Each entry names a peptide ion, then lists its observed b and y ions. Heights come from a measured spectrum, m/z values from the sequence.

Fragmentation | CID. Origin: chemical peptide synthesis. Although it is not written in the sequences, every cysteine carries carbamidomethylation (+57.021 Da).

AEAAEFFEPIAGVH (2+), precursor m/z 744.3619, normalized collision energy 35
[
255.145/1 = y2,
272.124/10 = b3,
312.167/7 = y3,
343.161/8 = b4,
383.204/12 = y4,
472.204/17 = b5,
496.288/2 = y5,
508.764/1 = y9²⁺,
573.285/3 = y10²⁺,
593.341/100 = y6,
608.803/7 = y11²⁺,
619.272/40 = b6,
644.322/11 = y12²⁺,
708.843/2 = y13²⁺,
722.383/49 = y7,
766.341/30 = b7,
869.452/88 = y8,
895.383/59 = b8,
992.436/1 = b9,
1016.520/87 = y9,
1105.520/7 = b10,
1145.563/30 = y10,
1176.557/12 = b11,
1216.600/10 = y11,
1233.579/1 = b12,
1287.637/4 = y12,
1332.647/7 = b13
]

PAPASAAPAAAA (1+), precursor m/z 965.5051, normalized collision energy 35
[
337.187/2 = b4,
424.219/5 = b5,
471.256/40 = y6,
495.256/25 = b6,
542.293/8 = y7,
566.293/21 = b7,
663.346/14 = b8,
700.362/1 = y9,
734.383/40 = b9,
797.415/77 = y10,
805.420/79 = b10,
868.452/2 = y11,
876.457/100 = b11
]

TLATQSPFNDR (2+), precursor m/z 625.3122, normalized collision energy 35
[
215.139/17 = b2,
286.176/17 = b3,
290.146/3 = y2,
387.224/9 = b4,
404.189/5 = y3,
432.204/5 = y7²⁺,
482.728/10 = y8²⁺,
515.282/29 = b5,
518.246/52 = y9²⁺,
551.257/3 = y4,
602.314/21 = b6,
648.310/69 = y5,
735.342/100 = y6,
846.436/7 = b8,
863.401/29 = y7,
960.479/2 = b9,
964.448/36 = y8,
1035.485/48 = y9,
1075.505/5 = b10
]

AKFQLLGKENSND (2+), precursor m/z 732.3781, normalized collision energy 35
[
248.088/3 = y2,
335.120/5 = y3,
347.208/8 = b3,
351.221/4 = b6²⁺,
438.707/1 = y8²⁺,
443.779/2 = b8²⁺,
449.163/5 = y4,
475.266/7 = b4,
495.249/1 = y9²⁺,
508.300/4 = b9²⁺,
559.278/4 = y10²⁺,
565.322/10 = b10²⁺,
578.205/10 = y5,
588.350/28 = b5,
608.838/12 = b11²⁺,
632.812/50 = y11²⁺,
665.859/65 = b12²⁺,
696.859/13 = y12²⁺,
701.434/85 = b6,
706.300/28 = y6,
758.456/10 = b7,
763.322/100 = y7,
876.406/70 = y8,
886.551/20 = b8,
989.490/31 = y9,
1015.594/11 = b9,
1117.548/9 = y10,
1129.636/13 = b10,
1216.668/8 = b11,
1264.617/31 = y11
]

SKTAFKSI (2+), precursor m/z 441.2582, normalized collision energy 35
[
216.134/55 = b2,
219.134/16 = y2,
317.182/7 = b3,
347.229/11 = y3,
375.711/15 = b7²⁺,
388.219/7 = b4,
397.742/7 = y7²⁺,
494.297/13 = y4,
535.287/15 = b5,
565.334/29 = y5,
663.382/31 = b6,
666.382/100 = y6,
750.414/4 = b7
]

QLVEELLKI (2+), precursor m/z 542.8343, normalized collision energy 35
[
242.150/33 = b2,
260.197/71 = y2,
341.218/16 = b3,
373.281/39 = y3,
422.263/14 = y7²⁺,
470.261/14 = b4,
477.287/100 = b8²⁺,
486.365/73 = y4,
599.304/6 = b5,
615.408/43 = y5,
712.388/20 = b6,
744.450/57 = y6,
825.472/61 = b7,
843.519/49 = y7,
953.567/16 = b8
]

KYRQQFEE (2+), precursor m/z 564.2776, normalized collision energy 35
[
277.103/13 = y2,
352.696/3 = b5²⁺,
424.171/4 = y3,
426.230/17 = b6²⁺,
448.267/7 = b3,
490.751/100 = b7²⁺,
500.230/24 = y7²⁺,
552.230/2 = y4,
576.325/5 = b4,
680.289/2 = y5,
704.384/18 = b5,
836.390/12 = y6,
851.452/14 = b6,
980.495/4 = b7,
999.453/28 = y7
]

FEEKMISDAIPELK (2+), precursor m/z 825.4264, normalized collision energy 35
[
260.197/12 = y2,
277.118/5 = b2,
389.239/4 = y3,
406.161/7 = b3,
486.292/98 = y4,
534.256/9 = b4,
582.784/1 = b10²⁺,
599.376/9 = y5,
622.850/15 = y11²⁺,
631.310/4 = b11²⁺,
665.296/26 = b5,
670.413/27 = y6,
687.371/28 = y12²⁺,
695.832/3 = b12²⁺,
751.892/8 = y13²⁺,
778.380/46 = b6,
785.440/20 = y7,
865.412/9 = b7,
872.472/58 = y8,
980.439/18 = b8,
985.556/52 = y9,
1051.476/13 = b9,
1116.597/60 = y10,
1164.561/100 = b10,
1244.692/7 = y11,
1261.613/1 = b11,
1373.734/4 = y12,
1390.656/14 = b12,
1502.777/2 = y13,
1503.740/6 = b13
]

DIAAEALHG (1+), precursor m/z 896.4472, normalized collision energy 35
[
300.155/2 = b3,
326.182/3 = y3,
397.219/5 = y4,
500.235/3 = b5,
526.262/5 = y5,
571.272/25 = b6,
597.299/5 = y6,
668.336/5 = y7,
684.356/29 = b7,
781.420/9 = y8,
821.415/100 = b8
]

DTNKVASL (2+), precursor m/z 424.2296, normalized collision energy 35
[
132.102/24 = y1,
217.082/43 = b2,
219.134/81 = y2,
290.171/22 = y3,
331.125/41 = b3,
358.682/30 = b7²⁺,
366.716/19 = y7²⁺,
389.239/38 = y4,
459.220/22 = b4,
517.334/16 = y5,
558.288/30 = b5,
629.325/89 = b6,
631.377/100 = y6,
716.357/76 = b7
]

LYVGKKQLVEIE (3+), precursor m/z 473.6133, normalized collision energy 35
[
148.060/11 = y1,
261.145/6 = y2,
277.155/21 = b2,
345.221/3 = b6²⁺,
376.223/5 = b3,
390.187/2 = y3,
409.250/4 = b7²⁺,
429.750/6 = y7²⁺,
433.245/3 = b4,
465.792/2 = b8²⁺,
489.255/2 = y4,
515.326/9 = b9²⁺,
522.308/8 = y9²⁺,
561.340/3 = b5,
571.843/68 = y10²⁺,
579.848/23 = b10²⁺,
602.340/3 = y5,
636.390/100 = b11²⁺,
653.374/20 = y11²⁺,
689.434/1 = b6
]

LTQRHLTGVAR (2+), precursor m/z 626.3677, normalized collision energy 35
[
246.156/7 = y2,
402.246/13 = y4,
454.259/13 = b8²⁺,
455.272/10 = y8²⁺,
499.299/30 = b4,
503.294/47 = y5,
519.302/13 = y9²⁺,
539.312/27 = b10²⁺,
569.826/7 = y10²⁺,
616.378/57 = y6,
636.358/7 = b5,
749.442/13 = b6,
753.437/100 = y7,
850.489/7 = b7,
907.511/3 = b8,
1006.579/13 = b9,
1077.616/37 = b10
]

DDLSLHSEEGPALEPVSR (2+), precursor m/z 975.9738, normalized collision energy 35
[
361.219/1 = y3,
431.177/4 = b4,
458.272/58 = y4,
544.261/1 = b5,
587.315/26 = y5,
635.817/3 = y12²⁺,
681.320/24 = b6,
682.820/3 = b13²⁺,
700.399/12 = y6,
704.347/43 = y13²⁺,
760.889/11 = y14²⁺,
768.352/12 = b7,
771.436/2 = y7,
795.868/5 = b15²⁺,
804.405/11 = y15²⁺,
860.947/59 = y16²⁺,
868.489/34 = y8,
897.395/13 = b8,
918.460/29 = y17²⁺,
925.510/75 = y9,
1026.438/38 = b9,
1054.553/35 = y10,
1083.459/17 = b10,
1180.512/2 = b11,
1183.595/31 = y11,
1251.549/9 = b12,
1270.627/100 = y12,
1364.633/29 = b13,
1407.686/47 = y13,
1493.675/56 = b14,
1520.770/4 = y14,
1607.802/2 = y15,
1689.797/4 = b16,
1776.829/2 = b17
]

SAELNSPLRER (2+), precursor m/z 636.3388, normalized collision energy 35
[
288.119/14 = b3,
304.162/6 = y2,
335.703/3 = y5²⁺,
379.219/7 = y6²⁺,
401.203/5 = b4,
436.241/5 = y7²⁺,
460.263/2 = y3,
484.762/5 = b9²⁺,
492.783/100 = y8²⁺,
515.246/3 = b5,
549.283/2 = b10²⁺,
557.304/7 = y9²⁺,
592.823/5 = y10²⁺,
602.278/4 = b6,
670.399/9 = y5,
757.432/7 = y6,
812.415/4 = b8,
871.474/5 = y7,
968.516/14 = b9,
984.559/1 = y8,
1097.559/35 = b10
]